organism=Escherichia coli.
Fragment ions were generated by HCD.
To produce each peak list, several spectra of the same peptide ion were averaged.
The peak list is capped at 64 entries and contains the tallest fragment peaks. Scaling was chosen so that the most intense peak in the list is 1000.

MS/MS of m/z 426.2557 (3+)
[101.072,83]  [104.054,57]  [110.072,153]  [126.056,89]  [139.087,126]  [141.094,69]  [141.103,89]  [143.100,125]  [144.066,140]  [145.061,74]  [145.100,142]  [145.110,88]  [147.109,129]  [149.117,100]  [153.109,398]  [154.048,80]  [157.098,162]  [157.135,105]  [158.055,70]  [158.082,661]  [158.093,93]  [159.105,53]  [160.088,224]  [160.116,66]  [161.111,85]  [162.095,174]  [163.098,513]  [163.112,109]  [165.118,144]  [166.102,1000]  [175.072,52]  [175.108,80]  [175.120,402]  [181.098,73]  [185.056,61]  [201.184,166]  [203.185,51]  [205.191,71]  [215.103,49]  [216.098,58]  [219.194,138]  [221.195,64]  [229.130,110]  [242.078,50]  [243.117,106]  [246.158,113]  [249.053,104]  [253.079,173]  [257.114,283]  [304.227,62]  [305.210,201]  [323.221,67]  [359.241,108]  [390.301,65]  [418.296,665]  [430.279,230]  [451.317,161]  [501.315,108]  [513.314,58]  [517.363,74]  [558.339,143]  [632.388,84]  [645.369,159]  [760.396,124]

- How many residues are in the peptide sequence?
  Residue count: 10.

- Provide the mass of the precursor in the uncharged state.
  1275.745 Da, i.e. (m/z − 1.00728) × 3.

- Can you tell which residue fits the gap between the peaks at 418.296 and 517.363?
  It works out to 99.067, which fits valine (V) (residue mass 99.068).

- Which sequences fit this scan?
  [+304.2054]-LVDSGAAIAR
Estimated probability: 99%

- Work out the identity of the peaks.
  y1-NH3 = 158.09, y1 = 175.12, internal-SGA = 216.10, y2-NH3 = 229.13, y2 = 246.16, tag ion = 305.21, y3 = 359.24, a1 = 390.30, b1 = 418.30, y4 = 430.28, y5 = 501.32, b2 = 517.36, y6 = 558.34, b3 = 632.39, y7 = 645.37, y8 = 760.40

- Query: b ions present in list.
  b1, b2 and b3.